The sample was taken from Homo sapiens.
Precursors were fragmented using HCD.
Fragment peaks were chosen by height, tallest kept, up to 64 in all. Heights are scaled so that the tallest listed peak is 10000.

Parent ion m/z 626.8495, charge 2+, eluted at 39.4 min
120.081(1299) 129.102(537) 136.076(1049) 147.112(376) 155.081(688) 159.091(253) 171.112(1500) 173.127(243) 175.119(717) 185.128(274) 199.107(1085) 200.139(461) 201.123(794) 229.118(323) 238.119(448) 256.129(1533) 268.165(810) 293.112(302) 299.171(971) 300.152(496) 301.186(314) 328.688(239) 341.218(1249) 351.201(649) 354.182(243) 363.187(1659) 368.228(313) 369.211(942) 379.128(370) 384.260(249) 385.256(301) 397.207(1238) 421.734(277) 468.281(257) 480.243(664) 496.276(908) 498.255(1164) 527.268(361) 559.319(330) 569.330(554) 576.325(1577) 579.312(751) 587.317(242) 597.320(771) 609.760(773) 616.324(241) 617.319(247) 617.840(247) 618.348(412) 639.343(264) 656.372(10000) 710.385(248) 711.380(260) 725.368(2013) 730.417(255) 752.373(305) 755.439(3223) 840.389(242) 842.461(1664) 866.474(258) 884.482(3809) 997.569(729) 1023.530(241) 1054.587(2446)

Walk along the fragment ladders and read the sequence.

With a charge of 2+, the precursor at m/z 626.8495 amounts to 1251.684 Da as a neutral molecule.

y ions, from the C-terminus, starting at water plus a proton (19.018):
y1 175.119: +156.101 = R
y3 385.256: +210.137 = maybe L/I + P; order not shown
y5 559.319: +174.063 = a mass that would fit S + S
y6 656.372: +97.053 = P
y7 755.439: +99.067 = V
y8 884.482: +129.043 = E
y9 997.569: +113.087 = L/I
y10 1054.587: +57.018 = G
The whole peptide (MH+) lies 198.10 above the last y ion, matching maybe P + T; order not shown

From a start of one proton (1.007), the b ions read from the N-terminal end:
b2 199.107: +198.100 = maybe P + T; order not shown
b3 256.129: +57.022 = G
b4 369.211: +113.082 = L/I
b5 498.255: +129.044 = E
b6 597.320: +99.065 = V

The steps fix <gap 198.100>GLEVP<gap 174.063><gap 210.137>R, where a mass stands for residues that they leave open. Leu and Ile weigh the same, so both are written L.

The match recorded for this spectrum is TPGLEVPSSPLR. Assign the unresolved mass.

- TP: calculated 198.100, observed 198.100
- SS: calculated 174.064, observed 174.063
- PL: calculated 210.137, observed 210.137
The whole peptide comes to 1251.682 Da, against 1251.684 measured.

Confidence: secure
Peak annotations:
175.12 → y1+
385.26 → y3+
559.32 → y5+
656.37 → y6+
328.69 → y6++
755.44 → y7+
884.48 → y8+
997.57 → y9+
1054.59 → y10+
576.33 → y11++
199.11 → b2+
256.13 → b3+
369.21 → b4+
498.26 → b5+
597.32 → b6+
368.23 → y3-NH3+
639.34 → y6-NH3+
866.47 → y8-H2O+
238.12 → b3-H2O+
351.20 → b4-H2O+
480.24 → b5-H2O+
579.31 → b6-H2O+
171.11 → a2+
341.22 → a4+
569.33 → a6+
617.84 → precursor-H2O++
155.08 → int(PG)
201.12 → int(EV-CO)
229.12 → int(EV)
268.17 → int(PGL)
300.15 → int(GLE)
397.21 → int(PGLE)
496.28 → int(PGLEV)